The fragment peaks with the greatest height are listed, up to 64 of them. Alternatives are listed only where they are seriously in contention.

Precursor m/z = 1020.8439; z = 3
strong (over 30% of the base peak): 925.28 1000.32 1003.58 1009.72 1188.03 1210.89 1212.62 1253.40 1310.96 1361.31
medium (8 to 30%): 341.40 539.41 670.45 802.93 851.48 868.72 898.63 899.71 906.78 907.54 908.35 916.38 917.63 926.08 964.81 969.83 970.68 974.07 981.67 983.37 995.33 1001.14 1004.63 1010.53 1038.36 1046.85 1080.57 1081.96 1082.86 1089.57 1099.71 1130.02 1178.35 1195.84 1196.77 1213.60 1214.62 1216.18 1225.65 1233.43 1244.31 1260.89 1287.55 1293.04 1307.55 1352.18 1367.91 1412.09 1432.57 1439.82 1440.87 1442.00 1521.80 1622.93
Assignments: 341.40 = y3, 539.41 = y5-18, 670.45 = y6 or b6, 868.72 = b15(2+), 898.63 = y8, 925.28 = b16(2+), 1046.85 = b18(2+), 1080.57 = y10-18, 1212.62 = y11, 1213.60 = y11 iso1, 1439.82 = y13
Match: QAQTIKPNEDTFFTNINEAEVIDTPPK
Match confidence: fairly confident
Modifications: none
Formula: C135H210N34O47
Cleavages seen: 6 of 26

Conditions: Species listed for the study: Bathymodiolus thermophilus and Bathymodiolus azoricus. Proteolysis was carried out with trypsin. Fragments were measured at unit resolution, so match them within 0.5 m/z.